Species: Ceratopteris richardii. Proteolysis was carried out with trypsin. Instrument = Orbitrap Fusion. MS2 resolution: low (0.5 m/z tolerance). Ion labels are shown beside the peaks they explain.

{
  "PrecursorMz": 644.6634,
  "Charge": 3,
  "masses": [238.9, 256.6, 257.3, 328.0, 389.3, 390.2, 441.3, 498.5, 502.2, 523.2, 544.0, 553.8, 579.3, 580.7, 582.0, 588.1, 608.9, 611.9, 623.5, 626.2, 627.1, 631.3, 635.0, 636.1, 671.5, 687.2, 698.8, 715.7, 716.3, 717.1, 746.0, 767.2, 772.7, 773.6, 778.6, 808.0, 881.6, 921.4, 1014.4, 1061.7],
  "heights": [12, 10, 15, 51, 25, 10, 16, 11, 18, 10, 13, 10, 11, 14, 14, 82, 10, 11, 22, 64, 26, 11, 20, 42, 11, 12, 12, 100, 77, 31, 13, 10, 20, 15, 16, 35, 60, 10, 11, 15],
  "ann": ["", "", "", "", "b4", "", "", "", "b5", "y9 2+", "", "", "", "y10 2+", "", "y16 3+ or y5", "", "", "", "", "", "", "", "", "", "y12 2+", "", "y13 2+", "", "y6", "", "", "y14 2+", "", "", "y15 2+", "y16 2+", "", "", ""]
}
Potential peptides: {"AVM[+15.9949]AIGVDDEPTETALKR": "99%"}
Molecular formula: C81H138N22O30S
Precursor mass error: +0.7 ppm
Bonds covered: 8 of 17
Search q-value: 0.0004
Source protein: D-3-phosphoglycerate dehydrogenase (KP509_37G066600, A0A8T2Q8V3)
Protein's organism: Ceratopteris richardii
Order not fixed by the main ion series: A1-V2, V7-D8, E10-T12, E13-R18